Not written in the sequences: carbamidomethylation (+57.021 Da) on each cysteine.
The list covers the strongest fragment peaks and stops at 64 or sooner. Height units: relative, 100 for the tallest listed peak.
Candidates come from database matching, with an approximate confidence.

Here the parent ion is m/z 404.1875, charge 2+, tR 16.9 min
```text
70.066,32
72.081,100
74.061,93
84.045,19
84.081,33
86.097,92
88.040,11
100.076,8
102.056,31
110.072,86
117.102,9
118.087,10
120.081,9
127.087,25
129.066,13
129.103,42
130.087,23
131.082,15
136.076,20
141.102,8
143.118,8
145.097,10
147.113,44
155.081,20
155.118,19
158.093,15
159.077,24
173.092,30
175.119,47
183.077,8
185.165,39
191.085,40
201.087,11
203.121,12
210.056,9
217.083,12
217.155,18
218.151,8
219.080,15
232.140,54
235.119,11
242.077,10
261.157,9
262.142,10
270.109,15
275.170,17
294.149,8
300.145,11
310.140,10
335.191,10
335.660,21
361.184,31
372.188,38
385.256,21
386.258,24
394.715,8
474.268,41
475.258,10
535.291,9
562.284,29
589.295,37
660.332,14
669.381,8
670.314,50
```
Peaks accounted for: 175.12 y1 | 232.14 y2 | 361.18 y3 | 474.27 y4 | 589.30 y5 | 660.33 y6 | 219.08 b2 | 158.09 y1-NH3 | 155.08 b2-CH4SO | 270.11 b3-CH4SO | 191.09 a2 | 372.19 precursor-CH4SO++ | 84.05 imm. E-H2O | 86.10 imm. L/I | 88.04 imm. D | 102.06 imm. E
Call: M[Oxidation]ADLEGR, probability 0.99
Modified residues: oxidation on M1
Molecular formula: C31H54N10O13S
Calculated mass: 806.3593 Da
Mass error: +1.5 ppm
Cleavages seen: 6 of 6
Protein's organism: Caenorhabditis elegans
Observed mass: 806.360 Da
Order not shown by the fragments: none

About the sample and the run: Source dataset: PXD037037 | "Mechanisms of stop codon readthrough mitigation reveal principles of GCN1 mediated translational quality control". Species listed for the study: Caenorhabditis elegans and Homo sapiens. The proteins were cleaved with trypsin. Fragmentation was carried out by HCD, with Q Exactive HF as the instrument.